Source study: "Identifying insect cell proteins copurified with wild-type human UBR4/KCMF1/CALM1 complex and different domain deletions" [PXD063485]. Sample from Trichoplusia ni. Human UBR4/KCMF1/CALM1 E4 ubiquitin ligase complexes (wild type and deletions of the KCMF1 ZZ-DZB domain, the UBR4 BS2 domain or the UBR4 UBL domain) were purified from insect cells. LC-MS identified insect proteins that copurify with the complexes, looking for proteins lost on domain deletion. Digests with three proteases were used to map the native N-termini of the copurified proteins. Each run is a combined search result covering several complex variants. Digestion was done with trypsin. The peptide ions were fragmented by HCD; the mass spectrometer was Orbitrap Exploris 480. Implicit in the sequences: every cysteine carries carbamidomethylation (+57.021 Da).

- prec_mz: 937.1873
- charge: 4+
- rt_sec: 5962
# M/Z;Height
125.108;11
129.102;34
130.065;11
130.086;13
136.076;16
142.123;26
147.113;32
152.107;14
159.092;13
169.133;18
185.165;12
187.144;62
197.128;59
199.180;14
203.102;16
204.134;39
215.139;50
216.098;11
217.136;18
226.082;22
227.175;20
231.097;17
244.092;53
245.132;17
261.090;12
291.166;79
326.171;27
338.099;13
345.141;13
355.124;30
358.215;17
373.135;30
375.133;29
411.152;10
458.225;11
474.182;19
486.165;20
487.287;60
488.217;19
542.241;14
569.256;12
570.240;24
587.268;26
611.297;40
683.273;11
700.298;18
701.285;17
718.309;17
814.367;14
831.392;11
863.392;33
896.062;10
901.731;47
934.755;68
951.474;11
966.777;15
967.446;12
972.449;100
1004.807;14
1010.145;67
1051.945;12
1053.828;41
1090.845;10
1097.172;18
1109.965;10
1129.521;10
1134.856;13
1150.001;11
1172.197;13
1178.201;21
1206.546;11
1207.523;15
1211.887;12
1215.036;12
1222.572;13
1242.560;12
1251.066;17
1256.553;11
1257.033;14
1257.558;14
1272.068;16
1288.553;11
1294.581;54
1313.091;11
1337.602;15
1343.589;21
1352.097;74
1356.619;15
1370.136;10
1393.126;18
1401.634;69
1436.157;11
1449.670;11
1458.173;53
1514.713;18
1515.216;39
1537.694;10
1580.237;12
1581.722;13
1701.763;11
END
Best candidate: LTENEMLLVDSGCQRWLYNSDMCRTWPVSGK [99%]
Mods: only the fixed ones
Monoisotopic mass: 3744.7157 Da
Mass error: +1.2 ppm
Matched intensity: 77%
Bonds covered: 16 of 30
Protein's organism: Trichoplusia ni
Peak assignments: 147.113 [y(1)], 204.134 [y(2)], 291.166 [y(3)], 487.287 [y(5)], 611.297 [y(10)++], 1537.694 [y(13)], 1251.066 [y(20)++], 1294.581 [y(21)++], 863.392 [y(21)+++], 1352.097 [y(22)++], 901.731 [y(22)+++], 1401.634 [y(23)++], 934.755 [y(23)+++], 1458.173 [y(24)++], 972.449 [y(24)+++], 1514.713 [y(25)++], 1010.145 [y(25)+++], 1580.237 [y(26)++], 1053.828 [y(26)+++], 1701.763 [y(28)++], 1134.856 [y(28)+++], 215.139 [b(2)], 458.225 [b(4)], 587.268 [b(5)], 718.309 [b(6)], 831.392 [b(7)], 129.102 [y(1)-H2O], 130.086 [y(1)-NH3], 1242.560 [y(20)-NH3++], 1343.589 [y(22)-NH3++], 1393.126 [y(23)-NH3++], 1449.670 [y(24)-NH3++], 197.128 [b(2)-H2O], 326.171 [b(3)-H2O], 569.256 [b(5)-H2O], 570.240 [b(5)-NH3], 700.298 [b(6)-H2O], 701.285 [b(6)-NH3], 814.367 [b(7)-NH3], 187.144 [a(2)], 199.180 [int(LL-CO)], 203.102 [int(TE-CO)], 216.098 [int(EN-CO)], 217.136 [int(ML-CO)], 226.082 [int(EN-H2O)], 227.175 [int(LL)], 231.097 [int(TE)], 244.092 [int(EN)], 245.132 [int(ML)], 261.090 [int(EM)], 345.141 [int(TEN)], 355.124 [int(ENE-H2O)], 358.215 [int(MLL)], 373.135 [int(ENE)], 375.133 [int(NEM)], 474.182 [int(TENE)], 488.217 [int(NEML)], 136.076 [imm Y], 159.092 [imm W], 1515.216 [y(25)++ iso1]